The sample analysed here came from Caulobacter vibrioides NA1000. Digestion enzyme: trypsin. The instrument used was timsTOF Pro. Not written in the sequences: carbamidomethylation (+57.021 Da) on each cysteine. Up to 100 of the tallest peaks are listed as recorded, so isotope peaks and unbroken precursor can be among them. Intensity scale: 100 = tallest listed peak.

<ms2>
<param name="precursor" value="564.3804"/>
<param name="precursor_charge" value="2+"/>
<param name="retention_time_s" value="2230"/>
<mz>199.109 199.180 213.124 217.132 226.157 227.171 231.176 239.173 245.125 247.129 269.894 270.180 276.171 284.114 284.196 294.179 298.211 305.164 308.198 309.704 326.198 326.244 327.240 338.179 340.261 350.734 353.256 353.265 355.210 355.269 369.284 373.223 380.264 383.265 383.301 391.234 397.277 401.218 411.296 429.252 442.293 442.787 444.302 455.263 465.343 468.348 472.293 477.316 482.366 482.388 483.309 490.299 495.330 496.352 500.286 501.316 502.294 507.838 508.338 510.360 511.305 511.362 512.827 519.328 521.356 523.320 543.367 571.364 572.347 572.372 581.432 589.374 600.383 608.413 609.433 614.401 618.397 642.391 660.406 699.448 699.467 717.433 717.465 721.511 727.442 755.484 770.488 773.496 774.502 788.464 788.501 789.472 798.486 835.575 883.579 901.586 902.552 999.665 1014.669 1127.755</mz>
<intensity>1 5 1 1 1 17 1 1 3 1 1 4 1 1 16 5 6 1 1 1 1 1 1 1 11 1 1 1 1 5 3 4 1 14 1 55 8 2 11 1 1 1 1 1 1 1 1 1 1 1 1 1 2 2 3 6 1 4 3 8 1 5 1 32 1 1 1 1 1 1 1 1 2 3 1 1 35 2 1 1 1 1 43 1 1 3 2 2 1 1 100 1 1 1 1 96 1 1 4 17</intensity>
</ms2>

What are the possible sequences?
LIIAVVKPFK, probability 99%

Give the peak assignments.
199.180 is a2 | 270.180 is internal AVV | 276.171 is y2-H2O | 284.196 is internal IAV | 294.179 is y2 | 298.211 is internal IIA | 309.704 is y5++ | 327.240 is internal VVK | 340.261 is b3 | 373.223 is y3-H2O | 383.265 is internal IAVV | 383.301 is a4 | 391.234 is y3 | 397.277 is internal IIAV | 411.296 is b4 | 442.787 is y8-NH3++ | 472.293 is internal VKPF | 482.366 is a5 | 501.316 is y4-H2O | 507.838 is y9++ | 508.338 is y9++ 13C | 510.360 is b5 | 511.362 is b5 13C | 519.328 is y4 | 609.433 is b6 | 618.397 is y5 | 717.465 is y6 | 788.501 is y7 | 901.586 is y8 | 1014.669 is y9 | 1127.755 is parent

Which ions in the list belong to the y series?
y2, y3, y4, y5, y6, y7, y8 and y9.

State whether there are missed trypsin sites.
None present.

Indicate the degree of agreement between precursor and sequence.
The calculated value is m/z 564.3812, and the resulting error is -1.4 ppm.